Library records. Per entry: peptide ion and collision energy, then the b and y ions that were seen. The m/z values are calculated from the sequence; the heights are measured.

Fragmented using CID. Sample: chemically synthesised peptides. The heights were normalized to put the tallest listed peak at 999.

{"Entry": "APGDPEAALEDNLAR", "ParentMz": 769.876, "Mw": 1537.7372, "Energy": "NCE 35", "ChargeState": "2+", "masses": [1198.606, 599.807, 901.474, 830.437, 341.146, 734.357, 972.511, 717.353, 473.283, 588.310, 638.278, 1066.469, 1370.655, 567.241, 709.315, 1101.553, 822.399, 951.442, 359.240, 657.320, 685.831, 1180.512, 1313.633, 1364.633, 246.156, 438.198], "heights": [999, 360, 320, 310, 300, 290, 260, 240, 170, 120, 100, 90, 90, 70, 70, 60, 50, 40, 20, 20, 20, 20, 20, 20, 10, 10], "annotation": ["y11", "y11(2+)", "y8", "y7", "b4", "y14(2+)", "y9", "y6", "y4", "y5", "b7", "b11", "y13", "b6", "b8", "y10", "b9", "b10", "y3", "y12(2+)", "y13(2+)", "b12", "y12", "b14", "y2", "b5"]}

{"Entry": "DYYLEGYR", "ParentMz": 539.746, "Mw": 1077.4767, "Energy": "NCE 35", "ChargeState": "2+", "masses": [800.394, 637.330, 524.246, 442.161, 395.204, 279.098, 684.288, 555.245, 400.701, 482.232, 338.182, 904.372, 741.309, 175.119], "heights": [999, 629, 539, 470, 430, 360, 230, 160, 120, 110, 60, 50, 40, 20], "annotation": ["y6", "y5", "y4", "b3", "y3", "b2", "b5", "b4", "y6(2+)", "y7(2+)", "y2", "b7", "b6", "y1"]}

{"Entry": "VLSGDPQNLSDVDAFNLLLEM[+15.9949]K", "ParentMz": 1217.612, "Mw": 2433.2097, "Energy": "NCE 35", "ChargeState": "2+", "masses": [981.996, 1510.746, 924.479, 1094.591, 1111.536, 1423.714, 876.486, 1023.554, 536.275, 1308.687, 649.359, 1623.830, 1126.537, 1737.873, 1011.511, 1340.633, 812.419, 1962.984, 472.240, 762.443, 1558.738, 811.394, 869.440, 1068.020, 1209.618, 1411.670, 1898.949, 697.352, 712.361, 1168.078, 1785.865, 423.191, 654.847, 1039.509, 1225.606, 1672.781, 755.877, 569.293, 933.469], "heights": [999, 549, 290, 250, 240, 240, 210, 190, 180, 170, 140, 130, 120, 110, 100, 100, 90, 90, 80, 80, 80, 70, 70, 70, 70, 70, 70, 60, 60, 60, 60, 50, 50, 30, 30, 30, 20, 10, 10], "annotation": ["y17(2+)", "y13", "b9", "y9", "y20(2+)", "y12", "y7", "y8", "y4", "y11", "y5", "y14", "b11", "y15", "b10", "b13", "y14(2+)", "y17", "b5", "y6", "b15", "b8", "y15(2+)", "y19(2+)", "y10", "b14", "b18", "b7", "y12(2+)", "y21(2+)", "b17", "y3", "y11(2+)", "y18(2+)", "b12", "b16", "y13(2+)", "b6", "y16(2+)"]}

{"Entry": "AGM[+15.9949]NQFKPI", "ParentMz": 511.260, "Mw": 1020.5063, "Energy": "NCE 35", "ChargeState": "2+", "masses": [229.155, 793.366, 665.271, 357.250, 445.713, 447.231, 504.318, 746.420, 518.203, 390.144, 397.187, 475.742, 276.101, 632.377], "heights": [999, 999, 270, 200, 160, 130, 120, 70, 60, 50, 40, 40, 30, 30], "annotation": ["y2", "b7", "b6", "y3", "b8(2+)", "y7(2+)", "y4", "y6", "b5", "b4", "b7(2+)", "y8(2+)", "b3", "y5"]}

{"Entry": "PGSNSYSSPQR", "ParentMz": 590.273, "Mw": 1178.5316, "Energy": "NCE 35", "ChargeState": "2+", "masses": [574.294, 737.358, 487.262, 400.230, 824.390, 1025.465, 1082.486, 938.433, 356.156, 242.114, 443.188, 175.119, 606.252, 693.284, 780.316, 1005.427, 541.747, 303.178, 469.720, 513.236], "heights": [999, 799, 500, 490, 480, 290, 260, 200, 180, 90, 90, 60, 50, 50, 50, 50, 30, 20, 20, 10], "annotation": ["y5", "y6", "y4", "y3", "y7", "y9", "y10", "y8", "b4", "b3", "b5", "y1", "b6", "b7", "b8", "b10", "y10(2+)", "y2", "y8(2+)", "y9(2+)"]}

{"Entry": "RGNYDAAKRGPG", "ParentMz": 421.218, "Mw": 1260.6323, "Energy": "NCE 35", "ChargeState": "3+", "masses": [328.696, 606.263, 514.310, 386.215, 293.177, 585.347, 677.300, 328.173, 491.236, 553.273, 656.384, 257.658, 545.281, 303.635, 748.337, 438.720, 467.741, 516.770, 771.411, 173.092, 230.114, 339.154], "heights": [999, 519, 170, 130, 120, 110, 80, 60, 50, 50, 50, 40, 40, 30, 30, 20, 20, 20, 20, 10, 10, 10], "annotation": ["y7(2+)", "b5", "y5", "y4", "y6(2+)", "y6", "b6", "b3", "b4", "y11(2+)", "y7", "y5(2+)", "b10(2+)", "b5(2+)", "b7", "b8(2+)", "y9(2+)", "b9(2+)", "y8", "y2", "y3", "b6(2+)"]}